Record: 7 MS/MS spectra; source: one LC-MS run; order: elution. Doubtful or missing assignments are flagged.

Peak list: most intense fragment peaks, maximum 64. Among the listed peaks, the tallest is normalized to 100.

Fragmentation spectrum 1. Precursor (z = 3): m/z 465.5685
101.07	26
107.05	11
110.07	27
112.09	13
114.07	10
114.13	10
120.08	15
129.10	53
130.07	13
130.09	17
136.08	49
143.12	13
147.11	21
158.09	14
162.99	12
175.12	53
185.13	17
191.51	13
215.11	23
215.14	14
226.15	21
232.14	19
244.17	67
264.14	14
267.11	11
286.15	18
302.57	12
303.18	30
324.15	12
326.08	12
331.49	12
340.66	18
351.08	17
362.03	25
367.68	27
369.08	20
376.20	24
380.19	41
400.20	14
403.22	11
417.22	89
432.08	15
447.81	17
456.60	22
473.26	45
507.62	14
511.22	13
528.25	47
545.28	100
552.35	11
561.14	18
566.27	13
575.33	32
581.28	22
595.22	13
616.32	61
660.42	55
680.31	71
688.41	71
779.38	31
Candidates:
  IEHWNVAQNAGR	99%
Explained intensity: 46%; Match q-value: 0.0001
Peaks accounted for: 101.07 (imm(Q)), 110.07 (imm(H)), 112.09 (imm(R-NH3)), 158.09 (y1-NH3), 175.12 (y1), 215.11 (y2-NH3), 215.14 (a2), 232.14 (y2), 267.11 (int(EH)), 286.15 (y3-NH3), 303.18 (y3), 324.15 (int(HW)), 340.66 (b5^2+), 380.19 (b3), 400.20 (y4-NH3), 417.22 (y4), 528.25 (y5-NH3), 545.28 (y5), 566.27 (b4), 616.32 (y6), 680.31 (b5), 779.38 (b6)

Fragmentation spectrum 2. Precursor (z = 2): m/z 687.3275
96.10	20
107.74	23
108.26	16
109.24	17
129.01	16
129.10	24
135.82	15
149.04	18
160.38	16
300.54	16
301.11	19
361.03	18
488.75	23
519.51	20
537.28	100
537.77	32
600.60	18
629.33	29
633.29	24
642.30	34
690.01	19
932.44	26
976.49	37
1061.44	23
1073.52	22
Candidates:
  DANPPSYGSAAPAR	60%
Peaks accounted for: 301.11 (b3), 488.75 (y10^2+), 537.28 (y11^2+), 629.33 (y7), 976.49 (y10), 1073.52 (y11)

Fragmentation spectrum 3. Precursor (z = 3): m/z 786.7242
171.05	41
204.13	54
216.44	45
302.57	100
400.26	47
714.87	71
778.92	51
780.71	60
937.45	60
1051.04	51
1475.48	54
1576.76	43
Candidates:
  EAGNLSDDKPEPVRGTYEPVGK	90%
Explained intensity: 58%; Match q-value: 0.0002
Peaks accounted for: 204.13 (y2), 400.26 (y4), 714.87 (y13^2+), 778.92 (y14^2+), 780.71 (p-H2O^3+), 937.45 (y17^2+), 1051.04 (y19^2+)

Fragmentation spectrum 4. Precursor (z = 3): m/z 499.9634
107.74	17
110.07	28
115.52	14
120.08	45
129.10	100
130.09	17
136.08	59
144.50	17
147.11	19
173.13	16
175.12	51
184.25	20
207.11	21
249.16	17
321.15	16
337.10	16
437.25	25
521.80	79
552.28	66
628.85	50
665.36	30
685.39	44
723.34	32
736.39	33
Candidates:
  KIVDLRLEEVQR	90%
Explained intensity: 27%; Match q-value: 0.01
Peaks accounted for: 175.12 (y1), 521.80 (y8^2+), 628.85 (y10^2+), 685.39 (y11^2+)

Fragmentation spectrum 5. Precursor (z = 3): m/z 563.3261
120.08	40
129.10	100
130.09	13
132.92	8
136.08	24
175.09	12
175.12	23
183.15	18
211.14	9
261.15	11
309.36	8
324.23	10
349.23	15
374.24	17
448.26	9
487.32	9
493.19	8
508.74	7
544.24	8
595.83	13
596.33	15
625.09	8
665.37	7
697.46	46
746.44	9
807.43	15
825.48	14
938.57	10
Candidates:
  KETDEFLKPIILGGK	90%
Explained intensity: 54%; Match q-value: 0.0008
Peaks accounted for: 120.08 (imm(F)), 129.10 (y1-H2O), 130.09 (y1-NH3), 261.15 (y3), 324.23 (int(PII)), 349.23 (y7^2+), 374.24 (y4), 487.32 (y5), 697.46 (y7)

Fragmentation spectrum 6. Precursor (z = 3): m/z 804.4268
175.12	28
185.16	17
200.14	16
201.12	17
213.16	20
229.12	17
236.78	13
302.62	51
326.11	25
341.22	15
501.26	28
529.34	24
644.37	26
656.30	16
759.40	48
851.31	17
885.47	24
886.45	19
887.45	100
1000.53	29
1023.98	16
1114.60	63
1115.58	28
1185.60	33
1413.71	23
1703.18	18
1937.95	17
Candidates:
  LVQETSNLIDIANIQDDLLQR	90%
Explained intensity: 60%; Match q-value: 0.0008
Peaks accounted for: 175.12 (y1), 185.16 (a2), 201.12 (int(ID-CO)), 213.16 (b2), 229.12 (int(ID)), 341.22 (b3), 529.34 (y4), 644.37 (y5), 759.40 (y6), 885.47 (b8), 887.45 (y7), 1000.53 (y8), 1114.60 (y9), 1413.71 (y12)

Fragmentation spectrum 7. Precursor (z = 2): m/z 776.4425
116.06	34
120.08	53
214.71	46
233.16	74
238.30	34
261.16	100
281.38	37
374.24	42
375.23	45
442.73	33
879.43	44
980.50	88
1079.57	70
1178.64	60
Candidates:
  FLIVVTFIEDSLR	90%
Explained intensity: 70%; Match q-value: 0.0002
Peaks accounted for: 120.08 (imm(F)), 233.16 (a2), 261.16 (b2), 374.24 (b3), 375.23 (y3), 980.50 (y8), 1079.57 (y9), 1178.64 (y10)

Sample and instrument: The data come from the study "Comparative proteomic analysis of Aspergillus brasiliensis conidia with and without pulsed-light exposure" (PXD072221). Species of origin: Aspergillus brasiliensis CBS 101740. The protease here was trypsin. The measurements were made on Q Exactive HF.